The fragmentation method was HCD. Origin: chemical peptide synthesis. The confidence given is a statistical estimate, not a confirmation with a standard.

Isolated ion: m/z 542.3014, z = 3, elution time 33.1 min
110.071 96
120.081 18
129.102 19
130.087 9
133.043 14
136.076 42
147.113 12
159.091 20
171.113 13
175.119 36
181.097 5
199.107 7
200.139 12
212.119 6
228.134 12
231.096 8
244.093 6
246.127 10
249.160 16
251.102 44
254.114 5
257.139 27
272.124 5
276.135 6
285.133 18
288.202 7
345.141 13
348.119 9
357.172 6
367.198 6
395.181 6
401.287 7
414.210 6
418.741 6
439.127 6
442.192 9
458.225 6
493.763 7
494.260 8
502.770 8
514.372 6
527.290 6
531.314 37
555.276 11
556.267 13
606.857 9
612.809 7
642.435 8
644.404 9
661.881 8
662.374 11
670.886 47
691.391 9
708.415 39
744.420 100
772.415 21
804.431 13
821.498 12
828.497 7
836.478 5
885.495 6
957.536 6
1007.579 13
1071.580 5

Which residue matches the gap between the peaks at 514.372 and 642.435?
Observed 128.063, residue mass 128.059, matched to glutamine (Q).

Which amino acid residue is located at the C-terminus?
Arginine (R)

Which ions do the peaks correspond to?
175.119 = y1 +R; 288.202 = y2 +L; 401.287 = y3 +L; 514.372 = y4 +L; 642.435 = y5 +Q; 828.497 = y7 +GE; 957.536 = y8 +E; 606.857 = y10^2+ +VR; 670.886 = y11^2+ +Q; 744.420 = y12^2+ +F; 285.133 = b2 +HF; 556.267 = b9^2+; 612.809 = b10^2+ +L; 661.881 = y11-H2O^2+; 662.374 = y11-NH3^2+; 395.181 = b3-H2O; 257.139 = a2; 200.139 = internal QV-CO; 228.134 = internal QV; 276.135 = internal FQ; 110.071 = H immonium; 120.081 = F immonium

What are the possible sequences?
HFQVREGEQLLLR
Match confidence: secure

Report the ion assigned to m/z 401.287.
mz=401.287; ion=y3; description=the last 3 residues (LLR), charge 1+